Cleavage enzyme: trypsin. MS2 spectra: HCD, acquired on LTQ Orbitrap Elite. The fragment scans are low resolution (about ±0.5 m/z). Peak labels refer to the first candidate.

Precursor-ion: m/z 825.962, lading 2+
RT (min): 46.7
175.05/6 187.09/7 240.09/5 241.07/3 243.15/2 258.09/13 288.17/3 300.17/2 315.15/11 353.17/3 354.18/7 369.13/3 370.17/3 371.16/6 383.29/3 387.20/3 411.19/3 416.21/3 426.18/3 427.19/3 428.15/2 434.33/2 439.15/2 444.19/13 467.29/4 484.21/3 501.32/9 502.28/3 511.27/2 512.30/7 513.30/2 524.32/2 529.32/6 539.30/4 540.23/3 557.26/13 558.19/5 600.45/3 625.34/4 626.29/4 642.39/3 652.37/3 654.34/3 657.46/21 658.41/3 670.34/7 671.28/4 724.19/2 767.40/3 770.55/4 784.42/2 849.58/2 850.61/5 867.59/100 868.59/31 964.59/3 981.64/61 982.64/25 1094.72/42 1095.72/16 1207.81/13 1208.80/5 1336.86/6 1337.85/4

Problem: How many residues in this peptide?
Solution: 15 amino acid residues.

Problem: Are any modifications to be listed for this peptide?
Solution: The answer is no.

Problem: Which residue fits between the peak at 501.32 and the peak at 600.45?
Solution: Gap 99.13: valine (V), residue mass 99.07.

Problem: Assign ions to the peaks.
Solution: 175.05 is y1, 288.17 is y2, 387.20 is y3, 501.32 is y4, 600.45 is y5, 657.46 is y6, 770.55 is y7, 867.59 is y8, 981.64 is y9, 1094.72 is y10, 1207.81 is y11, 1336.86 is y12, 187.09 is b2, 315.15 is b3, 444.19 is b4, 557.26 is b5, 670.34 is b6, 784.42 is b7, 484.21 is y4-NH3, 849.58 is y8-H2O, 850.61 is y8-NH3, 964.59 is y9-NH3, 426.18 is b4-H2O, 427.19 is b4-NH3, 539.30 is b5-H2O, 652.37 is b6-H2O, 767.40 is b7-NH3, 416.21 is a4, 529.32 is a5, 642.39 is a6, 502.28 is y4 M+1, 558.19 is b5 M+1, 658.41 is y6 M+1, 868.59 is y8 M+1, 982.64 is y9 M+1, 1095.72 is y10 M+1, 1208.80 is y11 M+1, 1337.85 is y12 M+1

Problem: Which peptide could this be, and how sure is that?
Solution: GEQELLNPIGVNVIR
Reliability: 0.99